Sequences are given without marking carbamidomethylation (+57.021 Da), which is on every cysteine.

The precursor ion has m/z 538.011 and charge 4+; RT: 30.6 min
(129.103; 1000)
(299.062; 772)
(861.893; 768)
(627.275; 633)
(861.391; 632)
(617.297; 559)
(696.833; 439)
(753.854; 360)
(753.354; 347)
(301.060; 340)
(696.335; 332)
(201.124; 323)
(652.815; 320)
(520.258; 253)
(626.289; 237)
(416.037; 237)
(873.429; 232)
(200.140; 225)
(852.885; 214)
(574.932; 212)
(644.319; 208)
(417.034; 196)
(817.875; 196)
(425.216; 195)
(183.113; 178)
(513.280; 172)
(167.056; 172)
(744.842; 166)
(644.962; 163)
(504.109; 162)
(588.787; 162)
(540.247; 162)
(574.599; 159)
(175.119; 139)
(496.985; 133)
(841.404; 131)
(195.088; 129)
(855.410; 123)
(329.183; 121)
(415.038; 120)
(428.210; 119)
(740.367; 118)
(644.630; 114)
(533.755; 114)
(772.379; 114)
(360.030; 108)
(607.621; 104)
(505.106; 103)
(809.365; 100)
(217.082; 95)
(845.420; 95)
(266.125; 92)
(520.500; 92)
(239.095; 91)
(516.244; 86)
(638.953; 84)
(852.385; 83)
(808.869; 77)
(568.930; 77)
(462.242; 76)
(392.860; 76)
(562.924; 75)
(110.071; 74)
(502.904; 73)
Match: AKEVSENSAGHNSSWFSRR, 99%
Mods: none | Chemical formula: C90H137N31O31 | Calculated monoisotopic mass: 2148.0097 Da | Share of listed intensity explained: 47% | Bond coverage: 11 of 18 | From protein: Cas scaffolding protein family member 4 (CASS4, Q9NQ75) | Protein positions: 369-387 | Neutral mass: 2148.015 Da | Order taken from the database: A1-K2, N12-R18
Explained peaks: 175.119 (y1), 520.258 (y8^2+), 588.787 (y9^2+), 392.860 (y9^3+), 617.297 (y10^2+), 652.815 (y11^2+), 696.335 (y12^2+), 753.354 (y13^2+), 817.875 (y14^2+), 861.391 (y15^2+), 574.599 (y15^3+), 607.621 (y16^3+), 200.140 (b2), 329.183 (b3), 744.842 (y13-17^2+), 808.869 (y14-18^2+), 809.365 (y14-17^2+), 852.385 (y15-18^2+), 852.885 (y15-17^2+), 183.113 (b2-17), 533.755 (parent-17^4+), 266.125 (int. AGH), 110.071 (H immonium), 574.932 (y15^3+ isotope), 696.833 (y12^2+ isotope), 753.854 (y13^2+ isotope), 861.893 (y15^2+ isotope)

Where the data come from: The sample was prepared from Homo sapiens. Protease for the digest: trypsin. The fragmentation method was HCD.